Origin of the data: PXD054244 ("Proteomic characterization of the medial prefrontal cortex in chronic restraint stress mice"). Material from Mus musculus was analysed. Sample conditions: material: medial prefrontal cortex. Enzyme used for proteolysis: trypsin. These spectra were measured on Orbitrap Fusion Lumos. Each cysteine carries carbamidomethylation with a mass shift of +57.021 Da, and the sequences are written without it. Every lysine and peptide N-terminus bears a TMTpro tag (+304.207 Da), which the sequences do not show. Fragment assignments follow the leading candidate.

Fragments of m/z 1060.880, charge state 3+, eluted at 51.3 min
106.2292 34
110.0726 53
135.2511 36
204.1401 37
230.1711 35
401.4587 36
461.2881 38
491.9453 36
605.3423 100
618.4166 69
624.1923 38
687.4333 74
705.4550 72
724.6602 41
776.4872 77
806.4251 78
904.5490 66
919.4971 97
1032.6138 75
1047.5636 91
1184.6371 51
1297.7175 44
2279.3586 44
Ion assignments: Imm-H at 110.0726 | y5 at 605.3423 | b3 at 618.4166 | b4-H2O at 687.4333 | b4 at 705.4550 | b5 at 776.4872 | y7 at 806.4251 | b6 at 904.5490 | y8 at 919.4971 | b7 at 1032.6138 | y9 at 1047.5636 | y10 at 1184.6371 | y11 at 1297.7175
Proposed sequence: SLLSAQQYQEMEGNLHQLSNPLGYR - 90%
Modified residues: only the fixed ones
Elemental formula: C132[13C]7H219N37[15N]2O44S
Bond coverage: 11 of 24
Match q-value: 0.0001
Protein match: Prickle-like protein 2 (Prickle2, Q80Y24)
Position in protein: 608-632
Observed mass: 3179.618 Da